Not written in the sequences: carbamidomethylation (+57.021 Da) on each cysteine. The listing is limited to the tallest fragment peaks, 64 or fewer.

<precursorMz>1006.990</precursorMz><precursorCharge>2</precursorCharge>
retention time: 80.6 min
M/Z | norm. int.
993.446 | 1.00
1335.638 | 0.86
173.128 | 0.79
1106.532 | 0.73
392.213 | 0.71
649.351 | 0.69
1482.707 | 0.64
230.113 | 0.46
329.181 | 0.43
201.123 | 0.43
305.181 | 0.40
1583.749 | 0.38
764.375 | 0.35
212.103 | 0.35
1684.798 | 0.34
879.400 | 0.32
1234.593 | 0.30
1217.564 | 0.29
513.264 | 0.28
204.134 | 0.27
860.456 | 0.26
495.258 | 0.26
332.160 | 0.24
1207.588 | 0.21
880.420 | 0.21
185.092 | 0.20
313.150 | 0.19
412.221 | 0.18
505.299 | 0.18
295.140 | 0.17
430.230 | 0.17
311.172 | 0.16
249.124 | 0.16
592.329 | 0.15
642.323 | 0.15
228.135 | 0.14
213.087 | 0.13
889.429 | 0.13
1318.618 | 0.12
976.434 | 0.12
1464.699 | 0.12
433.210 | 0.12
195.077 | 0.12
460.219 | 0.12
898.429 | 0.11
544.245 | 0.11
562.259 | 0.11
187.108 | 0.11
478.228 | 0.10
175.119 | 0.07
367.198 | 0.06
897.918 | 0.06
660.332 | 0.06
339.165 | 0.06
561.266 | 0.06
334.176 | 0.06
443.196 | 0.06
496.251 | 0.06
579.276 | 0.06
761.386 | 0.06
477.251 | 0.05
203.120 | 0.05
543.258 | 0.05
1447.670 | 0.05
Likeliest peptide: TVQTTFTQINDDGSLSTGK
Confidence in the match: almost certain
Close rivals: none
Formula: C84H137N23O34
Share of listed intensity explained: 76%
Bond coverage: 16 of 18
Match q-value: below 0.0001
Organism: Ruegeria pomeroyi
Precursor neutral mass: 2011.965 Da
Ions assigned: y10+ = 993.45, y13+ = 1335.64, a2+ = 173.13, y11+ = 1106.53, y4+ = 392.21, y7+ = 649.35, y14+ = 1482.71, internal-QT = 230.11, b3+ = 329.18, b2+ = 201.12, y3+ = 305.18, y15+ = 1583.75, y8+ = 764.38, internal-QT-H2O = 212.10, y16+ = 1684.80, y9+ = 879.40, y12+ = 1234.59, y12-NH3+ = 1217.56, b5-H2O+ = 513.26, y2+ = 204.13, b4-H2O+ = 412.22, y5+ = 505.30, b4+ = 430.23, b3-H2O+ = 311.17, internal-TF = 249.12, y6+ = 592.33, internal-VQ = 228.14, y13-NH3+ = 1318.62, y14-H2O+ = 1464.70, y2-NH3+ = 187.11, internal-QTTF = 478.23, b6-H2O+ = 660.33, b7-H2O+ = 761.39

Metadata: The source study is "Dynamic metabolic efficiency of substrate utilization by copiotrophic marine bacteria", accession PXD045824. Species in the dataset: Alteromonas macleodii and Ruegeria pomeroyi DSS-3. Experimental condition: strain: DSS-3; material: cells; medium: acetate. Protease used: trypsin. MS/MS acquired on Orbitrap Fusion.